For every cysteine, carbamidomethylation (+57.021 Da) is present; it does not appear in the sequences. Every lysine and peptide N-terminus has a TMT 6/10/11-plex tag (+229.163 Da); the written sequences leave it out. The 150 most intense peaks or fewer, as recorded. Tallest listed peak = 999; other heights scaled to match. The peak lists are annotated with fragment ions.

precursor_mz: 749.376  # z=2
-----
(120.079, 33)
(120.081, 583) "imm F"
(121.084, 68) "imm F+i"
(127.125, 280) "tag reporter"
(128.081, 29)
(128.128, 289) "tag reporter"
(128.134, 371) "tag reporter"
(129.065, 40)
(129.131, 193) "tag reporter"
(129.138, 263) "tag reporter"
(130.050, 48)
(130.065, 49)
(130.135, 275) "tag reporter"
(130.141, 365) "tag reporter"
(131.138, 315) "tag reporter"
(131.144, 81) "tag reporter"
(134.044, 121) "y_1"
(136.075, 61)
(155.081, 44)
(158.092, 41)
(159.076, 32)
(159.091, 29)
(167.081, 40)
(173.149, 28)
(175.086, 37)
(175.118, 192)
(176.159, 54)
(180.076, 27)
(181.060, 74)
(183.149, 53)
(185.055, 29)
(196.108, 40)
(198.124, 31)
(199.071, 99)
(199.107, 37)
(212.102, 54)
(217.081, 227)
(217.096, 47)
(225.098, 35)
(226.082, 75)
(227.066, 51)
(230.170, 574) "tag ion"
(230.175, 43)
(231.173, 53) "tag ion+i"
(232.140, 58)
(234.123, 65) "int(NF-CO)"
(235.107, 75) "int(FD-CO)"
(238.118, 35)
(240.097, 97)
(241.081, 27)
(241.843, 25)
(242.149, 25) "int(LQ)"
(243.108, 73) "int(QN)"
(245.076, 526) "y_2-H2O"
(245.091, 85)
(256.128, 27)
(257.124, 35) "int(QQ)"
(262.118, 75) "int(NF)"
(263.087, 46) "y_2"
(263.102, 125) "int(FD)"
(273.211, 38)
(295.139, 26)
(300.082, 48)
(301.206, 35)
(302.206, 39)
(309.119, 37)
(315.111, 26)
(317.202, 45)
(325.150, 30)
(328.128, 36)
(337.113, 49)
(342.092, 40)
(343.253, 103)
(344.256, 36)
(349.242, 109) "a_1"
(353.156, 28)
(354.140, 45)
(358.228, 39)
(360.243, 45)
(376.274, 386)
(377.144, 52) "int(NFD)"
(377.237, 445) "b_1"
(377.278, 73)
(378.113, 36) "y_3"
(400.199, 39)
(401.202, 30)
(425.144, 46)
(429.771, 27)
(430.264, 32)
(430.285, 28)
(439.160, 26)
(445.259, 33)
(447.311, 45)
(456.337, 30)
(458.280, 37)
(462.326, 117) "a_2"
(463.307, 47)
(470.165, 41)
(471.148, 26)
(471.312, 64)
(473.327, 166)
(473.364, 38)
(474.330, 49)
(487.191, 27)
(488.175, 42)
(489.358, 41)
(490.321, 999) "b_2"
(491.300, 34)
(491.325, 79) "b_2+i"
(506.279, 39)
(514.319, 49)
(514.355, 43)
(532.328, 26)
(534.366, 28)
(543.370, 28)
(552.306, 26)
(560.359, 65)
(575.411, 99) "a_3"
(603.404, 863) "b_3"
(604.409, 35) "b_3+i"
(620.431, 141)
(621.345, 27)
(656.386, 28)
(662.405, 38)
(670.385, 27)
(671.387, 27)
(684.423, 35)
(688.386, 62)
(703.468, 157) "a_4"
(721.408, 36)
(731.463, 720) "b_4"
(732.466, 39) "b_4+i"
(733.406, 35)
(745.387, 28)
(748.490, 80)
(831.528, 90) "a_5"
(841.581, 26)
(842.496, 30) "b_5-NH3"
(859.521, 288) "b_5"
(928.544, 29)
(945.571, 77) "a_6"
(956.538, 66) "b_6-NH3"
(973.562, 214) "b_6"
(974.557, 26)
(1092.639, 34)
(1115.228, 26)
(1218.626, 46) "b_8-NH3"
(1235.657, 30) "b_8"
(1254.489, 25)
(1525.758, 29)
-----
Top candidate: FLLQQNFDED (confidence 99%)
PTMs: only the fixed ones
Elemental formula: C65[13C]4H101N14[15N]O22
Calculated monoisotopic mass: 1496.7350 Da
Bond coverage: 9 of 9
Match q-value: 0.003
Taxon: Homo sapiens
Termini: one end was not made by the enzyme
Order not shown by the fragments: none

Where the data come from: Sample: Homo sapiens. Conditions of this sample: material: cells; medium: IMDM with GlutaMAX and 10% fetal bovine serum; extract: pSer/pThr phosphopeptides (Ti4+-IMAC). The protein sample was treated with trypsin for digestion. Instrument = Q Exactive Plus; fragmentation = HCD.